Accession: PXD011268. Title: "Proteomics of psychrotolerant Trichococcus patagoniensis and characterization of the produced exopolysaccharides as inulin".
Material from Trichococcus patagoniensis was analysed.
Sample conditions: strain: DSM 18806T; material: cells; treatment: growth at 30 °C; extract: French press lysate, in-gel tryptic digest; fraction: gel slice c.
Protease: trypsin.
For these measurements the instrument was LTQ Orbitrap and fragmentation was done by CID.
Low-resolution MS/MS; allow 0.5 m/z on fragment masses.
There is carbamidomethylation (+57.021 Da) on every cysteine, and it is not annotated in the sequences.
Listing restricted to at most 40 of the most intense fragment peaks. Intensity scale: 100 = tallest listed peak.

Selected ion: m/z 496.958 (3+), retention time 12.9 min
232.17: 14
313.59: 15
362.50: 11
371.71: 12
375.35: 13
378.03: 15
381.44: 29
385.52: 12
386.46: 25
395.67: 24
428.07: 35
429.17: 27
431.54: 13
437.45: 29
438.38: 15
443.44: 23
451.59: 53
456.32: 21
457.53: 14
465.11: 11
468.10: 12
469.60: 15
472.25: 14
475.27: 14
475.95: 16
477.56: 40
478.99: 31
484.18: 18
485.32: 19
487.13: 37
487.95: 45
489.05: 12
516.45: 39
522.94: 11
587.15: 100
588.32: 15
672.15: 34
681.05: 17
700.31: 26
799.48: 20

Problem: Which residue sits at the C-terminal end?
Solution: Lysine, written K.

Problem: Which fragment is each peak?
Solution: y5 = 516.45, y7 = 700.31, y8 = 799.48, y13++ = 681.05, b4 = 456.32, b7++ = 395.67, b8++ = 451.59, b9++ = 487.13, b10++ = 522.94, b13++ = 672.15, y6 or b11++ = 587.15

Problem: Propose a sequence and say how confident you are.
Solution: KKQASM(+15.99)VLAAQAVK
Reliability: 0.99

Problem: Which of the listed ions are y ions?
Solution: y5, y7, y8 and y13.